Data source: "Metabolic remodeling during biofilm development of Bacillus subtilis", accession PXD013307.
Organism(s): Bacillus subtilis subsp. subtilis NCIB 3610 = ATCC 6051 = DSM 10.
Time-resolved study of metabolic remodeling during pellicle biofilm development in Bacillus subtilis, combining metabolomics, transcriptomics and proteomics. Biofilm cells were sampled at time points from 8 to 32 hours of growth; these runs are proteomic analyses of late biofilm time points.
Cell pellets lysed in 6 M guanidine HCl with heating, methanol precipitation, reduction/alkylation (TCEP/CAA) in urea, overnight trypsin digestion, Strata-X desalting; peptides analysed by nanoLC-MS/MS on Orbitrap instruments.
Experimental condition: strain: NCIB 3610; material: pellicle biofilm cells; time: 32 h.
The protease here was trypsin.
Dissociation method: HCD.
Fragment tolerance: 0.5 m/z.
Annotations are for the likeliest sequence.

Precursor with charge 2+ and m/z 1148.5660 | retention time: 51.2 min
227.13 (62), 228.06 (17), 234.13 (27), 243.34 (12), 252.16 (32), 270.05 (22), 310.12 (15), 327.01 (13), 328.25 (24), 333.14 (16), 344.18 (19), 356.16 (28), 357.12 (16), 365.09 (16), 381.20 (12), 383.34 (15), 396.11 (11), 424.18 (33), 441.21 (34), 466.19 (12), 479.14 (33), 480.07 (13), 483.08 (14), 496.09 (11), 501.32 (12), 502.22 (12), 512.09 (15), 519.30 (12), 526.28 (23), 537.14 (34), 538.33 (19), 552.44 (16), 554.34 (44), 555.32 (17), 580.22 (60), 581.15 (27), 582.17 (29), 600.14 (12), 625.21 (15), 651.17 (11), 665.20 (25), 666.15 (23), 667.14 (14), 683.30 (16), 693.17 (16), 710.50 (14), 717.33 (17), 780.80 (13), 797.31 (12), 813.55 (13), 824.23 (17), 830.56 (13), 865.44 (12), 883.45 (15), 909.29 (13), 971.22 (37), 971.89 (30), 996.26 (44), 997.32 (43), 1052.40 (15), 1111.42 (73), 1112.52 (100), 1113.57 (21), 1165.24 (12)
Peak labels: 234.13 = y2 | 365.09 = y3 | 479.14 = y4 | 580.22 = y5 | 693.17 = y6 | 824.23 = y7 | 996.26 = y9 | 1111.42 = y10 | 971.22 = y18 2+ | 227.13 = b2 | 356.16 = b3 | 554.34 = b5 | 625.21 = b6 | 328.25 = a3 | 526.28 = a5 | 480.07 = y4 iso1 | 555.32 = b5 iso1 | 581.15 = y5 iso1
Rank 1: LIEPTAGNIYIDGDMITNMSK
Probability correct: 99%
Modifications: none
Chemical formula: C99H162N24O34S2
Error: +2.1 ppm
Explained intensity: 39%
Backbone bonds with an ion: 12 of 20
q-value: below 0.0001
From protein: Glycine betaine transport ATP-binding protein OpuAA (opuAA, P46920)
Protein positions: 82-102